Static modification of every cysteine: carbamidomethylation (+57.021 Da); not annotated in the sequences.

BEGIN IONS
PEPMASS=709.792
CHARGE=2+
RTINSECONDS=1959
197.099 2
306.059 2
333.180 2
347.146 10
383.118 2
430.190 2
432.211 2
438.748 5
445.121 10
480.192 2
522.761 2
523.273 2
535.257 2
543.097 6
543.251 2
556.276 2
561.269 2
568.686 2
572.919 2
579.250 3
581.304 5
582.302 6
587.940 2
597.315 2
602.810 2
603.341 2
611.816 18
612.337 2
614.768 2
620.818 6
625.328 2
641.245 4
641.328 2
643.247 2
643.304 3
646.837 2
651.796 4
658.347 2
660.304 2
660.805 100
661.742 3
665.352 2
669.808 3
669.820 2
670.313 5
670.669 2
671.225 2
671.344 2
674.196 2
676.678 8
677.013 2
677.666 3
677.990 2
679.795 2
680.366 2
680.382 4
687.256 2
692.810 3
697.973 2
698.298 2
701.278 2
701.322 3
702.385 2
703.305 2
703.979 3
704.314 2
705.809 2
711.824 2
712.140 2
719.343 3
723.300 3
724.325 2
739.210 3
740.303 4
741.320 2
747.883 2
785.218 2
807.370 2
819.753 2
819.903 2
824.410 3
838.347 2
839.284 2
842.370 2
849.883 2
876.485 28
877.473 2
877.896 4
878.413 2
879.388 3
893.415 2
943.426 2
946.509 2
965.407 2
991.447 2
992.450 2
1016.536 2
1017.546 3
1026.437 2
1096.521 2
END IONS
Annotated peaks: 333.180 (y_3+) | 438.748 (y_8++) | 445.121 (b_4-H3PO4+) | 543.097 (b_4+) | 581.304 (y_5+) | 641.245 (b_6-H3PO4+) | 660.805 (prec-H3PO4++) | 680.366 (y_6+) | 701.278 (prec-NH3++) | 739.210 (b_6+) | 740.303 (b_7-H3PO4+) | 876.485 (y_8+) | 1016.536 (y_10-H3PO4+) | 1096.521 (y_10-H2O+)
Call: HS(+79.97)AS(+79.97)PVVFTSAR (confidence 90%)
Mods: phosphorylation on S2 and phosphorylation on S4
Chemical formula: C55H89N17O23P2
Calculated monoisotopic mass: 1417.5792 Da
Share of listed intensity explained: 43%
Backbone bonds with an ion: 4 of 11
From protein: Signal-induced proliferation-associated 1-like protein 1 (SIPA1L1, O43166)
Position in protein: 1430-1441
Taxon: Homo sapiens
Neutral mass: 1417.569 Da

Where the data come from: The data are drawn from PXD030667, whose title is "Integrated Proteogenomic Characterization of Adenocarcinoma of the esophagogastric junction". This one is from Homo sapiens. Tissue ground in liquid nitrogen, Triton X-100 lysis, TCA precipitation, trypsin digestion; IMAC phosphopeptide enrichment for phosphoproteome; nanoElute nanoLC on 25 cm C18 column, timsTOF Pro in PASEF mode. Peptides were produced with trypsin as the protease.